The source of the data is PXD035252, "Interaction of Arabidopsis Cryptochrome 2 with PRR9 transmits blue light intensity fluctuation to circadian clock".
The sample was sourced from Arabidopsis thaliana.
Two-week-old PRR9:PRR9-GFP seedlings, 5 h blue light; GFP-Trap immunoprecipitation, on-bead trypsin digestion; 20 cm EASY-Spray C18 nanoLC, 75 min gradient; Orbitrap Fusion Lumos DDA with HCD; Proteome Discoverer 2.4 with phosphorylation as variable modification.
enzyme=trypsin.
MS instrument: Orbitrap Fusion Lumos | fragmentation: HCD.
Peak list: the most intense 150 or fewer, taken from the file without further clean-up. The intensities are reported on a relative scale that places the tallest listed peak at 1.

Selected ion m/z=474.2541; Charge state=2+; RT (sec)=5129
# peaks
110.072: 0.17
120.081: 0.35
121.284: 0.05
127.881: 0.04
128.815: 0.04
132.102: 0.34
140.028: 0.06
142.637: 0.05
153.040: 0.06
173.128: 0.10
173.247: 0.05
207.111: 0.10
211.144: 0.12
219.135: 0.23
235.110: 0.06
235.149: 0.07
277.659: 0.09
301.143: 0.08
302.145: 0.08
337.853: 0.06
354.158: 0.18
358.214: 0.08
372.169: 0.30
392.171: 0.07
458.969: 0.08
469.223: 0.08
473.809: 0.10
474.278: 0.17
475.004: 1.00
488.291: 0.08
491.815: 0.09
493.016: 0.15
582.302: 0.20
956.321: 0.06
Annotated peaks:
mz,ion
120.081,imm F
132.102,y1
372.169,b3
219.135,y2
582.302,b5
354.158,b3-H2O
110.072,imm H
211.144,int(PI)
207.111,a2
358.214,int(PIF)
469.223,b4
235.110,b2
Candidates:
* FSHPIFSL (0.50)
* FSHPLFSI (0.50)